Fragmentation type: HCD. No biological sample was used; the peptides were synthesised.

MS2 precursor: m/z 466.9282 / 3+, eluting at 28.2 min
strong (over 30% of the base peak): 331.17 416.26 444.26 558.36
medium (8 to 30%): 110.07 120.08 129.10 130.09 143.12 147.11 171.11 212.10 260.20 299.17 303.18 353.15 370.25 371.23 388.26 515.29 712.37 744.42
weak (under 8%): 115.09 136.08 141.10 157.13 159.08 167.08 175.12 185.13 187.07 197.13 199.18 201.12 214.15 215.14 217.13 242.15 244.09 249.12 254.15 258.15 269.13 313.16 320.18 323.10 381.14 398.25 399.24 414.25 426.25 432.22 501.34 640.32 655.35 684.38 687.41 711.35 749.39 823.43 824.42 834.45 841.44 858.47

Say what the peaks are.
{"129.10": "y1-H2O", "130.09": "y1-NH3", "143.12": "GL-CO internal", "147.11": "y1", "159.08": "GE-CO internal", "171.11": "GL internal", "187.07": "GE internal", "201.12": "SL internal", "212.10": "PN internal", "214.15": "LQ-CO internal", "242.15": "LQ internal", "244.09": "GEG internal", "260.20": "y2", "269.13": "PNG internal", "299.17": "GLQ internal", "303.18": "a3", "313.16": "b3-H2O", "331.17": "b3", "370.25": "y3-H2O", "371.23": "y3-NH3", "388.26": "y3", "416.26": "a4", "426.25": "b4-H2O", "444.26": "b4", "501.34": "y4", "558.36": "y5", "655.35": "b6", "684.38": "a7", "712.37": "b7", "744.42": "y7", "841.44": "y8-NH3", "858.47": "y8"}

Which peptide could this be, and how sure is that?
RSSLPNGEGLQLK
Confidence: firm

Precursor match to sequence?
The m/z calculates to 466.9282, so the error is +0.1 ppm.

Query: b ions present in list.
b3, b4, b6 and b7.

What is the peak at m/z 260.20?
The ion y2 accounts for m/z 260.20: the last 2 residues (LK), charge 1+.

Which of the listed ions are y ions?
y1, y2, y3, y4, y5, y7 and y8.